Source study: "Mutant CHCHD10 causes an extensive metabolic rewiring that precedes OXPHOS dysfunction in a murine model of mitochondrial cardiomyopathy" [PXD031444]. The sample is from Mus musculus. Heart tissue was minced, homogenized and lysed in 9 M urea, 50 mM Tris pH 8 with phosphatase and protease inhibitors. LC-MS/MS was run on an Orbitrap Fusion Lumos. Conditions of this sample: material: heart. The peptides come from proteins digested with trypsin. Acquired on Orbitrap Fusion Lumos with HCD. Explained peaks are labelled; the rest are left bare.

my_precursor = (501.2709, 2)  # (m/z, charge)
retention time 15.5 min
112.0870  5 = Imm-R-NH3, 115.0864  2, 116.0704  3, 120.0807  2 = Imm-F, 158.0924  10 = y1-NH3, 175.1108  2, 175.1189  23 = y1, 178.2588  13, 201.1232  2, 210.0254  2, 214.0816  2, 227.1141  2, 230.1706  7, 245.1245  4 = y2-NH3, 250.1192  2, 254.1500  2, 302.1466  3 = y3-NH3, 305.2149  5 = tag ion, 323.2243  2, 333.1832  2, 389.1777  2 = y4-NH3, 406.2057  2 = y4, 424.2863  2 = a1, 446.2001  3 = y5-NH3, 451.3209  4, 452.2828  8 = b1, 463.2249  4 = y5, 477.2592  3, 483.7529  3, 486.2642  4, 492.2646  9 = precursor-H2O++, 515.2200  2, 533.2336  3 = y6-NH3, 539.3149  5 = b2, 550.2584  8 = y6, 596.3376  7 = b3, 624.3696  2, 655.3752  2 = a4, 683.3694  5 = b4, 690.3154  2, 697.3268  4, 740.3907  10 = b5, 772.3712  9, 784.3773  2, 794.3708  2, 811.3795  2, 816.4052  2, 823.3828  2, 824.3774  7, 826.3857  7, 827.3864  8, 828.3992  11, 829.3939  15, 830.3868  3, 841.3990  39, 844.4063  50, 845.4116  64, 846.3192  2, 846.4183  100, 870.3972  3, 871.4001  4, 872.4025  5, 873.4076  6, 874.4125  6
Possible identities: {"(+304.21)-FSGSGSR": "99%"}
PTMs: a TMTpro tag on the N-terminus
Calculated mass: 1000.5262 Da
Mass error: +1.0 ppm
Share of listed intensity explained: 23%
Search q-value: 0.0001
Neutral mass: 1000.527 Da
Order not fixed by the main ion series: none